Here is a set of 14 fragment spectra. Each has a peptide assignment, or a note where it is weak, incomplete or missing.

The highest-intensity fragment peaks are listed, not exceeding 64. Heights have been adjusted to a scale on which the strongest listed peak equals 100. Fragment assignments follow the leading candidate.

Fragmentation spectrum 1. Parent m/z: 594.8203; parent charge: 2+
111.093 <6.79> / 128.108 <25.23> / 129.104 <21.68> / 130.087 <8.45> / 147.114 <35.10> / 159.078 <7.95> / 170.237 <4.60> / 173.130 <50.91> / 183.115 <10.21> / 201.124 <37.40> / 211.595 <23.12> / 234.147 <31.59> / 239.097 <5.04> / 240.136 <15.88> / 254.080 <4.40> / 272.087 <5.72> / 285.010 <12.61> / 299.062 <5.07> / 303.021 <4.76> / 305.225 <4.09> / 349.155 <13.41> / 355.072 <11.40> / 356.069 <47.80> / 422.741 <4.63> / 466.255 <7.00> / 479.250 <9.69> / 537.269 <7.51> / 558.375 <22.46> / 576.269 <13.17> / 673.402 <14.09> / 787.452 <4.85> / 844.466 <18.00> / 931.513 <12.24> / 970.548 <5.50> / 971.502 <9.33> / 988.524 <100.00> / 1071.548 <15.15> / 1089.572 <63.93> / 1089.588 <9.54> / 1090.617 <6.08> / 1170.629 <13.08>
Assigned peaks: 129.104 y1-H2O+ | 130.087 y1-NH3+ | 147.114 y1+ | 159.078 internal TG | 173.130 a2+ | 183.115 b2-H2O+ | 201.124 b2+ | 240.136 b3-H2O+ | 422.741 y8++ | 466.255 y9++ | 558.375 y5+ | 673.402 y6+ | 787.452 y7+ | 844.466 y8+ | 971.502 y10-NH3+ | 988.524 y10+ | 1089.572 y11+
Potential peptides:
1. VTGSGNN[Deamidated]GRVVK (98%)
Theoretical neutral mass: 1187.6258 Da; Share of listed intensity explained: 59%; Cleavages seen: 8 of 11; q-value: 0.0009; Taxon: Bacillus subtilis

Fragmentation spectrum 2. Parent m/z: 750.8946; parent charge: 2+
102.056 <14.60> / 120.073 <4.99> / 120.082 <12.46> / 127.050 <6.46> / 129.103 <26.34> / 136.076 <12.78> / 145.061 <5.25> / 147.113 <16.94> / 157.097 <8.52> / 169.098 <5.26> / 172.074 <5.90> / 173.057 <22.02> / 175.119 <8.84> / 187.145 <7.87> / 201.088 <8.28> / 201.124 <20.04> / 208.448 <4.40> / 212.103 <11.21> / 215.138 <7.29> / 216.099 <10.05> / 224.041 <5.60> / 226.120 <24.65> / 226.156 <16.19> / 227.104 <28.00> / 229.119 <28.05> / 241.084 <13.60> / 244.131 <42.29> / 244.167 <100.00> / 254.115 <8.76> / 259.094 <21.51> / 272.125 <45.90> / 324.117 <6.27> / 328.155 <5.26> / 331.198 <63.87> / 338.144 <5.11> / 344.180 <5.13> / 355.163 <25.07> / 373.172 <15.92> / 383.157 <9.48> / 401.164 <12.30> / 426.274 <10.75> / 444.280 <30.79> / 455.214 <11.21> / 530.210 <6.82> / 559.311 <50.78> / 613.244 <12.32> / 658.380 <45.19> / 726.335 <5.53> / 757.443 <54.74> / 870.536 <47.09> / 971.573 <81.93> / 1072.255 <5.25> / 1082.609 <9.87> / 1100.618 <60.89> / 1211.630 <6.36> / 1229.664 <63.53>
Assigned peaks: 102.056 imm. E | 129.103 y1-H2O+ | 145.061 a2+ | 147.113 y1+ | 157.097 internal GV | 173.057 b2+ | 187.145 internal TL-CO | 201.124 internal LS | 215.138 internal TL | 226.156 y2-H2O+ | 229.119 internal VE | 241.084 internal EE-H2O | 244.131 a3+ | 244.167 y2+ | 254.115 b3-H2O+ | 259.094 internal EE | 272.125 b3+ | 331.198 y3+ | 344.180 internal ETL | 373.172 a4+ | 383.157 b4-H2O+ | 401.164 b4+ | 426.274 y4-H2O+ | 444.280 y4+ | 530.210 b5+ | 559.311 y5+ | 613.244 b6-H2O+ | 658.380 y6+ | 726.335 b7-H2O+ | 757.443 y7+ | 870.536 y8+ | 971.573 y9+ | 1082.609 y10-H2O+ | 1100.618 y10+ | 1211.630 y11-H2O+ | 1229.664 y11+
Potential peptides:
1. N[Deamidated]GVEETLVVDLSPK (98%)
Theoretical neutral mass: 1499.7719 Da; Share of listed intensity explained: 83%; Cleavages seen: 12 of 13; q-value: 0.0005; Taxon: Bacillus subtilis

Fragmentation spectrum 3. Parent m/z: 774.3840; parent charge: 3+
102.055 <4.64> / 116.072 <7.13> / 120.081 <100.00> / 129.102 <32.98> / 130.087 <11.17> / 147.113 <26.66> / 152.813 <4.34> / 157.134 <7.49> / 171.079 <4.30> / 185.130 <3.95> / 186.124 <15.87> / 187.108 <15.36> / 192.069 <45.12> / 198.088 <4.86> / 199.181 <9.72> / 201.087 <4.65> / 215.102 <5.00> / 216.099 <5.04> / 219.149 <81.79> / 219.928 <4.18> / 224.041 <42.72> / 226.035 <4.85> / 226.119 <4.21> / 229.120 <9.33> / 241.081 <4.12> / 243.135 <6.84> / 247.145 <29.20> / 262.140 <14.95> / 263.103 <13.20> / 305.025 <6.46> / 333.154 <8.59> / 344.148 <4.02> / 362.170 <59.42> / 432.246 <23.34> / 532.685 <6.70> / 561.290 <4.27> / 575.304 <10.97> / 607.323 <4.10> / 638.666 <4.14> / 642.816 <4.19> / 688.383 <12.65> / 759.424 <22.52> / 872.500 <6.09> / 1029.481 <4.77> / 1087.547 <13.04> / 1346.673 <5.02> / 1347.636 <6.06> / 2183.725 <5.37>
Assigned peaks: 102.055 imm. E | 120.081 imm. F | 129.102 y1-H2O+ | 130.087 y1-NH3+ | 147.113 y1+ | 157.134 internal IA-CO | 185.130 internal IA | 186.124 internal GK | 187.108 internal DV-CO | 201.087 internal EA | 215.102 internal DV | 219.149 a2+ | 229.120 internal VE | 243.135 internal EI | 247.145 b2+ | 262.140 y2+ | 263.103 internal FD | 344.148 internal DVE | 362.170 b3+ | 432.246 y4+ | 575.304 y5+ | 688.383 y6+ | 759.424 y7+ | 872.500 y8+ | 1029.481 y19-NH3++ | 1346.673 y12+
Potential peptides:
1. VFDVEEAGKTDEEIALE[Methyl]GIDK (90%)
Theoretical neutral mass: 2320.1322 Da; Share of listed intensity explained: 72%; Cleavages seen: 10 of 20; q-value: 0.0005; Taxon: Bacillus subtilis

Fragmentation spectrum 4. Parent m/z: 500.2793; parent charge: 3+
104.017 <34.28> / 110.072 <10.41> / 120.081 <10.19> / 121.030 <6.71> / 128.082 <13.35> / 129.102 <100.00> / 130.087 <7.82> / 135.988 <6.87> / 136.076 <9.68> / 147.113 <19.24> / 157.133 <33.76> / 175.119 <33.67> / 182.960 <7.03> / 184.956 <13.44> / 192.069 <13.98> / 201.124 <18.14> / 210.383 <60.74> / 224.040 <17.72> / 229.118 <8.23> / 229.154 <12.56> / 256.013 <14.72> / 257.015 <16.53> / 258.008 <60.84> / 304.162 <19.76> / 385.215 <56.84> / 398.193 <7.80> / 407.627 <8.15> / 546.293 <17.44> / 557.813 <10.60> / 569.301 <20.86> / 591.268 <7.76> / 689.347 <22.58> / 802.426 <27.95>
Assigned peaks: 175.119 y1+ | 304.162 y2+ | 385.215 b3+ | 546.293 y4+ | 557.813 y9++ | 569.301 b5+ | 689.347 y5+ | 802.426 y6+
Potential peptides:
1. RIDPSKLE[Methyl]LEER (85%)
2. RIDPSKLELE[Methyl]ER (5%)
Theoretical neutral mass: 1497.8151 Da; Share of listed intensity explained: 29%; Cleavages seen: 7 of 11; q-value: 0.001; Taxon: Bacillus subtilis

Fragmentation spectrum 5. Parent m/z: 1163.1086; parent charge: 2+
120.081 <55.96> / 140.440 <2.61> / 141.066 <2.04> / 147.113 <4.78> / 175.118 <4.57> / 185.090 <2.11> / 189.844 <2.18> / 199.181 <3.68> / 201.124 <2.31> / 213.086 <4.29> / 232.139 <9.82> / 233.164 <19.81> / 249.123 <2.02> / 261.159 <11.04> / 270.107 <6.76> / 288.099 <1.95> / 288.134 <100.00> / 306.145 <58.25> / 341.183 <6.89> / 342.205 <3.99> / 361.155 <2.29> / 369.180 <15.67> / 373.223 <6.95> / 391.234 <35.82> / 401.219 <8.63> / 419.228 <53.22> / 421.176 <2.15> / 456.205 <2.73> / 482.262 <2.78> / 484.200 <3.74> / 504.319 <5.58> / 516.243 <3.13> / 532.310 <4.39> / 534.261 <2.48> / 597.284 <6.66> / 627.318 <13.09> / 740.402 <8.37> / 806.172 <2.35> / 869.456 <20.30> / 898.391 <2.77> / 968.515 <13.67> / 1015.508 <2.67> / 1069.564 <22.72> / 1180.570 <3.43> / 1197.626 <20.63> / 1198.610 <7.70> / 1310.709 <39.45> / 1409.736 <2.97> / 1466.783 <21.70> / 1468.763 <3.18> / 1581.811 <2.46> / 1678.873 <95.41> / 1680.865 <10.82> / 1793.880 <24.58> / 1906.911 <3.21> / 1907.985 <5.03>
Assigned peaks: 120.081 imm. F | 141.066 b2-H2O+ | 175.118 y1+ | 185.090 internal DP-CO | 201.124 internal TV | 213.086 internal DP | 232.139 y2+ | 233.164 internal FI-CO | 249.123 internal TF | 261.159 internal FI | 270.107 internal PDG | 288.134 b3-H2O+ | 306.145 b3+ | 391.234 a4+ | 401.219 b4-H2O+ | 419.228 b4+ | 482.262 internal PDGVI | 504.319 a5+ | 532.310 b5+ | 627.318 y7+ | 740.402 y8+ | 869.456 y9+ | 968.515 y10+ | 1015.508 b10+ | 1069.564 y11+ | 1197.626 y12+ | 1310.709 y13+ | 1466.783 y15+ | 1581.811 y16+ | 1678.873 y17+ | 1680.865 b16-H2O+ | 1793.880 y18+ | 1906.911 b19-NH3+
Potential peptides:
1. GTFIIDPDGVIQTVEIN[Ammonia-loss]AGGIGR (70%)
2. something unlisted (30%)

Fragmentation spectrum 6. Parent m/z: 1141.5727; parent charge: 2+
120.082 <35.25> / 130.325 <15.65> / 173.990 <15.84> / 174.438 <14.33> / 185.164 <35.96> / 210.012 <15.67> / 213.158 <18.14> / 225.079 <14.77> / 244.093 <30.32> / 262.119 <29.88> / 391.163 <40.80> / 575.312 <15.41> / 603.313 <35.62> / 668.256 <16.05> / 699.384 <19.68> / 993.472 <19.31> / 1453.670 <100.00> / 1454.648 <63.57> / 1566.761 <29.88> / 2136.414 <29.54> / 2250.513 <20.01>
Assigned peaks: 120.082 imm. F | 185.164 a2+ | 213.158 b2+ | 244.093 internal NE | 262.119 internal FN | 391.163 internal FNE | 603.313 b5+ | 699.384 b6-NH3+ | 993.472 y8+ | 1453.670 y12+ | 1566.761 y13+
Potential peptides:
1. LVFNEILPESFPYMNE[Methyl]PTK (35%)
2. something unlisted (65%)

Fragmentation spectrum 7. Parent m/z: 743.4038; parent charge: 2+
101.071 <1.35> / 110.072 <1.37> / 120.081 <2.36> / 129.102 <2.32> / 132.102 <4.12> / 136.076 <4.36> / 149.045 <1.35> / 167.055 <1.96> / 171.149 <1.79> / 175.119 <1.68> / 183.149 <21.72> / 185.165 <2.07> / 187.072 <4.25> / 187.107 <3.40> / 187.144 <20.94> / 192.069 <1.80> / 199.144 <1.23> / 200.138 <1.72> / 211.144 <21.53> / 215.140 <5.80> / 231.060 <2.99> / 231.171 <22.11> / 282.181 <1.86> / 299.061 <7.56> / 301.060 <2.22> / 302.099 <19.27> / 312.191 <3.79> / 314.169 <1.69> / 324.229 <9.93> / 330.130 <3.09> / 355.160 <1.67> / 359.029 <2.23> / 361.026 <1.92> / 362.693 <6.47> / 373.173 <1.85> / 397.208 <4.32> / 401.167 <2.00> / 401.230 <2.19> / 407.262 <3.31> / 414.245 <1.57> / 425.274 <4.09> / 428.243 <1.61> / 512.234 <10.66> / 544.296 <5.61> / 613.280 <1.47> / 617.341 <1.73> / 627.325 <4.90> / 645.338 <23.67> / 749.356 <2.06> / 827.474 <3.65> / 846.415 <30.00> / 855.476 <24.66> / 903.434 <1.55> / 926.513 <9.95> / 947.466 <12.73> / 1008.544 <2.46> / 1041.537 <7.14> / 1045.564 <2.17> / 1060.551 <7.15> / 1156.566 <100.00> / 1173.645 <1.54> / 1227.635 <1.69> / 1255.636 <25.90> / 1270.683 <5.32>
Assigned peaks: 132.102 y1+ | 171.149 internal VV-CO | 183.149 internal PI-CO | 187.072 internal AD | 199.144 internal VV | 211.144 internal PI | 231.060 internal DD | 231.171 y2+ | 282.181 internal PIA | 302.099 internal ADD | 312.191 internal TPI | 314.169 internal DVV | 330.130 internal DDV | 362.693 b6-H2O++ | 397.208 internal PIAD | 401.167 internal ADDV | 401.230 b3+ | 428.243 b7++ | 512.234 internal PIADD | 544.296 b4+ | 617.341 a5+ | 627.325 b5-H2O+ | 645.338 b5+ | 855.476 b7+ | 926.513 b8+ | 1041.537 b9+ | 1156.566 b10+ | 1227.635 a11+ | 1255.636 b11+
Potential peptides:
1. RIME[Methyl]TPIADDVVL (80%)
2. R[Methyl]IMETPIADDVVL (10%)
Taxon: Bacillus subtilis

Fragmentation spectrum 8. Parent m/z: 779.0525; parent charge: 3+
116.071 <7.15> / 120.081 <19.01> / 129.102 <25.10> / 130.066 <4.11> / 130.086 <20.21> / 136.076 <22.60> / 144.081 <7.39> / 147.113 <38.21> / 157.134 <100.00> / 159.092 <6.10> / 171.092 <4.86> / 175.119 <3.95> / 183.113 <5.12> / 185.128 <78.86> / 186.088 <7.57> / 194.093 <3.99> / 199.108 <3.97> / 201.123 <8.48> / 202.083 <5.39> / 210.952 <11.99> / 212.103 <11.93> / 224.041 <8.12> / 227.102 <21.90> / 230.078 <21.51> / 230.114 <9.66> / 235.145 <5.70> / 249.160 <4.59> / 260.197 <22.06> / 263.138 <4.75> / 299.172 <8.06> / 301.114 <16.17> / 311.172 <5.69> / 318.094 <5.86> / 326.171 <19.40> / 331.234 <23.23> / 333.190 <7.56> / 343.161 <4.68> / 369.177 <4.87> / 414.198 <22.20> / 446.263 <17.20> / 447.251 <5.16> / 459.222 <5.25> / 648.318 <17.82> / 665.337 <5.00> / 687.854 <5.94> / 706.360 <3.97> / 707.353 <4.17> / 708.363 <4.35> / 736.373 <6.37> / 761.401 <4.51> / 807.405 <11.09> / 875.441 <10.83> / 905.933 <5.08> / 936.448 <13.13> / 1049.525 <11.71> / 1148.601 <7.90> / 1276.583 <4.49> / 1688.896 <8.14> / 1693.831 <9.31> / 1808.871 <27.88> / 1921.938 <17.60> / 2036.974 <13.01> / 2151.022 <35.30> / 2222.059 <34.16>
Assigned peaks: 129.102 y1-H2O+ | 130.086 y1-NH3+ | 136.076 imm. Y | 147.113 y1+ | 157.134 a2+ | 183.113 internal LS-H2O | 185.128 b2+ | 186.088 internal AN | 201.123 internal LS | 202.083 internal ND-CO | 230.078 internal ND | 260.197 y2+ | 299.172 b3+ | 301.114 internal AND | 318.094 internal SDD | 331.234 y3+ | 343.161 internal NDI | 414.198 b4+ | 446.263 y4+ | 648.318 y6+ | 761.401 y7+ | 875.441 y8+ | 936.448 b17-H2O++ | 1693.831 y15+ | 1808.871 y16+ | 1921.938 y17+ | 2036.974 y18+ | 2151.022 y19+ | 2222.059 y20+
Potential peptides:
1. IANDIDAIRGDYE[Methyl]NLSDDALK (35%)
2. IANDIDAIR[Methyl]GDYENLSDDALK (25%)
3. IANDIDAIRGD[Methyl]YENLSDDALK (15%)
4. IANDID[Methyl]AIRGDYENLSDDALK (5%)
5. something unlisted (20%)
Taxon: Bacillus subtilis

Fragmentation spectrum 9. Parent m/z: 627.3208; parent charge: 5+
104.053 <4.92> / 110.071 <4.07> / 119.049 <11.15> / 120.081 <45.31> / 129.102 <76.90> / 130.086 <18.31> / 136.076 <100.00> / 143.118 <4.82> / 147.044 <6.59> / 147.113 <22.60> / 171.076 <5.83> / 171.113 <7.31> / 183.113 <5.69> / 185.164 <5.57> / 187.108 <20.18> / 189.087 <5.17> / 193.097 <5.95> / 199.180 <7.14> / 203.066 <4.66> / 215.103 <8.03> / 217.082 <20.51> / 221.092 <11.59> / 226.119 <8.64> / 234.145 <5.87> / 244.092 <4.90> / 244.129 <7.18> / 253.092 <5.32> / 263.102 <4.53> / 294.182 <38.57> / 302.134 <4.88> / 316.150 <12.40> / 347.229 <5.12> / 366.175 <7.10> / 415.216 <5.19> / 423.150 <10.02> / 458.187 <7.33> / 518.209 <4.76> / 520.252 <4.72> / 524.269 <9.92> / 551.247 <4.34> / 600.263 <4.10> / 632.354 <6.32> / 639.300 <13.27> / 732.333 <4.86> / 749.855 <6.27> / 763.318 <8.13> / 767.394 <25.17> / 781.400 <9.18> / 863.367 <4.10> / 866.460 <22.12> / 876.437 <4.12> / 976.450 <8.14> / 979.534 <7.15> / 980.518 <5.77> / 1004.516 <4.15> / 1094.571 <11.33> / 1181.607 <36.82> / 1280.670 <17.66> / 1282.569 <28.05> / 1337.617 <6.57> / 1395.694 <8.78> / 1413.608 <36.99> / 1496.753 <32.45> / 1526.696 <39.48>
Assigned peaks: 110.071 imm. H | 120.081 imm. F | 129.102 y1-H2O+ | 130.086 y1-NH3+ | 143.118 a2+ | 147.113 y1+ | 171.113 b2+ | 234.145 y2+ | 347.229 y3+ | 458.187 b5+ | 632.354 y6+ | 876.437 y8+ | 980.518 y17++ | 1004.516 y9+ | 1395.694 y24++
Potential peptides:
1. LGGDDFDQVIIDHLVSEFKKEN[Deamidated]GIDLSK (85%)
2. something unlisted (15%)
Theoretical neutral mass: 3131.5663 Da; Share of listed intensity explained: 25%; Cleavages seen: 10 of 27; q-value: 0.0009; Taxon: Bacillus subtilis

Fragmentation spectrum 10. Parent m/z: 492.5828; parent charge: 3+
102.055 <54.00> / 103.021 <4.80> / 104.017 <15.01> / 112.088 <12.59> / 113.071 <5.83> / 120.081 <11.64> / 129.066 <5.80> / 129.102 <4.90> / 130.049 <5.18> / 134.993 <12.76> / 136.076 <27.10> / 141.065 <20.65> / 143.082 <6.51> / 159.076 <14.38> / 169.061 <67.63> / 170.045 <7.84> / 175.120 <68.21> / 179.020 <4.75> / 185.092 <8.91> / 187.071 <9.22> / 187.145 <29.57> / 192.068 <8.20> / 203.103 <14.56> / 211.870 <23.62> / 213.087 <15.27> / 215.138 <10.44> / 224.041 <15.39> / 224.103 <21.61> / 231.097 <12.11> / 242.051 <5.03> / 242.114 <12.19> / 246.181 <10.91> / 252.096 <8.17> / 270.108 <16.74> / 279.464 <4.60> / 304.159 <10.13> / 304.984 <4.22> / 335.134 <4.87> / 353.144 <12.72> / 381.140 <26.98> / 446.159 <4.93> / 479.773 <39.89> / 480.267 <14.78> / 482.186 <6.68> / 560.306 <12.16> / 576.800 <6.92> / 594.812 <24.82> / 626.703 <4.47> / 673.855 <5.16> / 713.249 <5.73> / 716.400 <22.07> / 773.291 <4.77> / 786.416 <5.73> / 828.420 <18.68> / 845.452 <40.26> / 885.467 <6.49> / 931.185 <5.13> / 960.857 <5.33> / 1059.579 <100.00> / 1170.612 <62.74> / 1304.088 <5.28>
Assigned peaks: 102.055 a1+ | 112.088 imm. R-NH3 | 159.076 a2+ | 169.061 b2-H2O+ | 175.120 y1+ | 187.071 b2+ | 187.145 internal TI-CO | 203.103 internal TE-CO | 213.087 internal TE-H2O | 215.138 internal TI | 231.097 internal TE | 270.108 b3-H2O+ | 304.159 y2+ | 479.773 y7++ | 560.306 y4+ | 594.812 y9++ | 673.855 y11++ | 716.400 y5+ | 828.420 y6-NH3+ | 845.452 y6+ | 1059.579 y8+ | 1170.612 y9-H2O+
Potential peptides:
1. EGTETIERLE[Methyl]ER (70%)
2. EGTETIERLEE[Methyl]R (10%)
3. something unlisted (20%)

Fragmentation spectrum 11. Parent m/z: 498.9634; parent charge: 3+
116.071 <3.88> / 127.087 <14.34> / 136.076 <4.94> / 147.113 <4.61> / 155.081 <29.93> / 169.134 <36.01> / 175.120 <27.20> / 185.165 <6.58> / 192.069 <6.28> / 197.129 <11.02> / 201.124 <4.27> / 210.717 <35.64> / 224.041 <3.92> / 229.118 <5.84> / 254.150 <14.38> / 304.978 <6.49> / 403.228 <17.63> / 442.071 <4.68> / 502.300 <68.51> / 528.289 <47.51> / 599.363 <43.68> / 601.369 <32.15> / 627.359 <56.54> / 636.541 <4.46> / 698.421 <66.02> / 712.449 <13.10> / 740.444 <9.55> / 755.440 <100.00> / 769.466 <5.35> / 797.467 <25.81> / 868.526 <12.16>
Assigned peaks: nothing assigned
Potential peptides: not identified

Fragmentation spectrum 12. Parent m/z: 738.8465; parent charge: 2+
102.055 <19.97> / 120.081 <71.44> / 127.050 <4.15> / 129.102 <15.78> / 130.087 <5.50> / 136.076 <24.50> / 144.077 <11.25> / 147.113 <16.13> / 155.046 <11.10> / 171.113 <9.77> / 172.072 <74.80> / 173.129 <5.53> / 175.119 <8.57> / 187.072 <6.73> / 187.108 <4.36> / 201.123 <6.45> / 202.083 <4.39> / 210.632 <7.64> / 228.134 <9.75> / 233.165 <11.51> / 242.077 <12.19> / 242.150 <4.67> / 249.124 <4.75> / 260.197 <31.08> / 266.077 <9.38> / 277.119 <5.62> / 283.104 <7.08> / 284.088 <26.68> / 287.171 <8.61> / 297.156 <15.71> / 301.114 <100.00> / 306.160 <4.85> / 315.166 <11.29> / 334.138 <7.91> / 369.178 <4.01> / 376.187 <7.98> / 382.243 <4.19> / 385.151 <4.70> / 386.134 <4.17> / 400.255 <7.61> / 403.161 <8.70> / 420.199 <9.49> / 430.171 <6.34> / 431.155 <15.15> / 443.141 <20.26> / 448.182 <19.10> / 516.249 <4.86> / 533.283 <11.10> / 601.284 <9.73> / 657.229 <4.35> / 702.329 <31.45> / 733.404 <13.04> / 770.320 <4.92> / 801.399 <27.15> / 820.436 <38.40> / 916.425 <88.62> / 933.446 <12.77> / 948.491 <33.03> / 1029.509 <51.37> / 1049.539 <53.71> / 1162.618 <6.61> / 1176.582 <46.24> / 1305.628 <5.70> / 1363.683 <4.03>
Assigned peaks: 102.055 imm. E | 120.081 imm. F | 129.102 y1-H2O+ | 130.087 y1-NH3+ | 144.077 a2+ | 147.113 y1+ | 155.046 b2-NH3+ | 172.072 b2+ | 173.129 internal VT-CO | 187.072 internal GE | 201.123 internal VT | 249.124 internal EF-CO | 260.197 y2+ | 277.119 internal EF | 283.104 b3-H2O+ | 284.088 b3-NH3+ | 301.114 b3+ | 334.138 internal GEF | 376.187 internal FID | 430.171 b4-H2O+ | 431.155 b4-NH3+ | 443.141 internal TN[Ammonia-loss]ED | 448.182 b4+ | 601.284 y5+ | 702.329 y6+ | 801.399 y7+ | 916.425 y8+ | 1029.509 y9+ | 1176.582 y10+ | 1305.628 y11+
Potential peptides:
1. NGEFIDVTN[Ammonia-loss]EDLK (70%)
2. something unlisted (30%)

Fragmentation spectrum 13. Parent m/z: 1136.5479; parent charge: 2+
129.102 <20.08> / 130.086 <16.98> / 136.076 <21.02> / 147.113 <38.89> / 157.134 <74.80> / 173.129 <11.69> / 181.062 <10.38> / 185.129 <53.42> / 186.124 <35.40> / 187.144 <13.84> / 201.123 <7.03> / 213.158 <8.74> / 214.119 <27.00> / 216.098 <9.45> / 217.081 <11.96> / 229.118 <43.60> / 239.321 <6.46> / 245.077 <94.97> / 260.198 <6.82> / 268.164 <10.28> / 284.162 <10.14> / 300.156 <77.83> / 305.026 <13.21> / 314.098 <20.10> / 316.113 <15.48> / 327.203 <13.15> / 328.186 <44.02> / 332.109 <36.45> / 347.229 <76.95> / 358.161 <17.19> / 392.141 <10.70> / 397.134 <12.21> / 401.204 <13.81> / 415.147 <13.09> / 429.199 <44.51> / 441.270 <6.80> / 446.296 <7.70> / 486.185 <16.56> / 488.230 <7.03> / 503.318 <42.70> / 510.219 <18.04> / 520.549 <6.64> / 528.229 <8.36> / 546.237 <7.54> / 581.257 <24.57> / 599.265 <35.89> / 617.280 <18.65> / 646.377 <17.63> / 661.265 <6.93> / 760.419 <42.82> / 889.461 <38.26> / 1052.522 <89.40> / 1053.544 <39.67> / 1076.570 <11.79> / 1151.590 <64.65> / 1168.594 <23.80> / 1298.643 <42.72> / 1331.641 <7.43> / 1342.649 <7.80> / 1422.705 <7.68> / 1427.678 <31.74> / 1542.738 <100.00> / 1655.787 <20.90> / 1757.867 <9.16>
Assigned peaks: 129.102 y1-H2O+ | 130.086 y1-NH3+ | 136.076 imm. Y | 147.113 y1+ | 157.134 a2+ | 173.129 internal SL-CO | 185.129 b2+ | 201.123 internal SL | 217.081 internal ES | 229.118 internal ID | 245.077 internal DE | 260.198 y2+ | 300.156 b3+ | 314.098 internal DES-H2O | 332.109 internal DES | 347.229 y3+ | 358.161 internal IDE | 401.204 a4+ | 429.199 b4+ | 446.296 y4+ | 503.318 y5+ | 599.265 b6-H2O+ | 617.280 b6+ | 646.377 y6+ | 760.419 y7+ | 889.461 y8+ | 1052.522 y9+ | 1151.590 y10+ | 1298.643 y11+ | 1542.738 y13+ | 1655.787 y14+
Potential peptides:
1. AIDESTIDEFVYENE[Methyl]GVSLK (90%)
Theoretical neutral mass: 2271.0794 Da; Share of listed intensity explained: 71%; Cleavages seen: 16 of 19; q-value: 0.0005; Taxon: Bacillus subtilis

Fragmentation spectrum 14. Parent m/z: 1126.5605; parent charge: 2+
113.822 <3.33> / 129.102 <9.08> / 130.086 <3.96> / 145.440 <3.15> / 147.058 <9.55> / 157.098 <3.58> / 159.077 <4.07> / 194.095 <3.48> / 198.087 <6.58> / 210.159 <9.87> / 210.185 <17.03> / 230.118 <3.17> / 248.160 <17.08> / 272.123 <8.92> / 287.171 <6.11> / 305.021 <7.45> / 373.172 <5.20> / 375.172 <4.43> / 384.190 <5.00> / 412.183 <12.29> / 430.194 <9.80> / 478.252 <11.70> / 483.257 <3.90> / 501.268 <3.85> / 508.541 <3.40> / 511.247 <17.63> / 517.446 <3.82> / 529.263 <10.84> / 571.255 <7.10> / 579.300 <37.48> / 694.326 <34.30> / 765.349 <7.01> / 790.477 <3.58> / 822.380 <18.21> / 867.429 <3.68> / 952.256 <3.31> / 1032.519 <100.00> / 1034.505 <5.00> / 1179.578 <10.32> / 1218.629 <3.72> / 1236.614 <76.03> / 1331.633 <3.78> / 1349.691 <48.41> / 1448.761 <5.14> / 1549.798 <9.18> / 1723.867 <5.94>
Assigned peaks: 129.102 y1-H2O+ | 130.086 y1-NH3+ | 157.098 internal GV | 159.077 b2+ | 198.087 b3-H2O+ | 248.160 y2+ | 272.123 internal GVD | 373.172 internal TGVD | 375.172 internal VC[+71.0371]T | 412.183 b5-H2O+ | 430.194 b5+ | 478.252 y4+ | 501.268 a6+ | 511.247 b6-H2O+ | 529.263 b6+ | 579.300 y5+ | 694.326 y6+ | 765.349 y7+ | 822.380 y8+ | 1032.519 y10+ | 1179.578 y11+ | 1236.614 y12+ | 1349.691 y13+ | 1448.761 y14+ | 1549.798 y15+ | 1723.867 y16+
Potential peptides:
1. GTGVDVC[+71.0371]TVIGFPLGAN[+0.9840]TTETK (90%)
Taxon: Bacillus subtilis

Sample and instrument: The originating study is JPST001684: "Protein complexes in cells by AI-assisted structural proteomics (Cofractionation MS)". Source species: Bacillus subtilis subsp. subtilis str. 168. Proteolysis was carried out with trypsin. Analysis was carried out on Q Exactive.